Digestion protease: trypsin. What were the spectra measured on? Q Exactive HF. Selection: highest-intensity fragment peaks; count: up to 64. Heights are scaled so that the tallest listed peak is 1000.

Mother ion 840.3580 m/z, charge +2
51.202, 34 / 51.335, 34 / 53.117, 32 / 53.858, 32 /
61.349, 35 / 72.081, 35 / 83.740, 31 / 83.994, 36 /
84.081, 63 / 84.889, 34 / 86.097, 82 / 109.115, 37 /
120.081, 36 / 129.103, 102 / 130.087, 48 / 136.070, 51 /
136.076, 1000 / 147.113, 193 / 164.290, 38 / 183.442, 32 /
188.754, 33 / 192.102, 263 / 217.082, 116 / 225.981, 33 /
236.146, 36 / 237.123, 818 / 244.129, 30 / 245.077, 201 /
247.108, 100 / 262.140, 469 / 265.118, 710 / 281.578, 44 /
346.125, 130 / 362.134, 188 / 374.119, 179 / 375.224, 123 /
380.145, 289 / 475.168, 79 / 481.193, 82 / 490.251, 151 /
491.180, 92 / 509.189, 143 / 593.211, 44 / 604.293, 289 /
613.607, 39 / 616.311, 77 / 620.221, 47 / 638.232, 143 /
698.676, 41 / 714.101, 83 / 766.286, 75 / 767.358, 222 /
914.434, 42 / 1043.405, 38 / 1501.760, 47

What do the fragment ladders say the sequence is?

Precursor m/z = 840.3580, charge = 2+, neutral mass = 1678.701 Da.

Reading from the C-terminal end, the y series starts at water plus a proton (19.018):
y1 147.113: +128.095 = K
y2 262.140: +115.027 = D
y3 375.224: +113.084 = L/I
y4 490.251: +115.027 = D
y5 604.293: +114.042 = N
y6 767.358: +163.065 = Y
y7 914.434: +147.076 = F
Last y ion to MH+: 765.27 = a stretch of undetermined residues

b ladder (N-terminus first), start = proton (1.007):
b2 265.118: +264.111 = a gap (could be T + Y, in either order)
b3 380.145: +115.027 = D
b4 509.189: +129.044 = E
b5 638.232: +129.043 = E
b6 766.286: +128.054 = Q

Sequence with mass gaps: <gap 264.111>DEEQFYNDLDK. Leu and Ile weigh the same, so both are written L.

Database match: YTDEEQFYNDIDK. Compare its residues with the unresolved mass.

264.111 Da is YT, whose residues add up to 264.111.
Whole peptide: calculated 1678.700 Da, measured 1678.701.

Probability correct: 0.99
Fragment ions: [(147.113, "y1"), (262.140, "y2"), (375.224, "y3"), (490.251, "y4"), (604.293, "y5"), (767.358, "y6"), (914.434, "y7"), (265.118, "b2"), (380.145, "b3"), (509.189, "b4"), (638.232, "b5"), (766.286, "b6"), (129.103, "y1-H2O"), (130.087, "y1-NH3"), (244.129, "y2-H2O"), (247.108, "b2-H2O"), (362.134, "b3-H2O"), (491.180, "b4-H2O"), (620.221, "b5-H2O"), (237.123, "a2"), (481.193, "a4"), (217.082, "TD internal"), (245.077, "DE internal"), (346.125, "TDE internal"), (374.119, "DEE internal"), (475.168, "TDEE internal"), (84.081, "imm(K-NH3)"), (86.097, "imm(L/I)"), (120.081, "imm(F)"), (136.076, "imm(Y)")]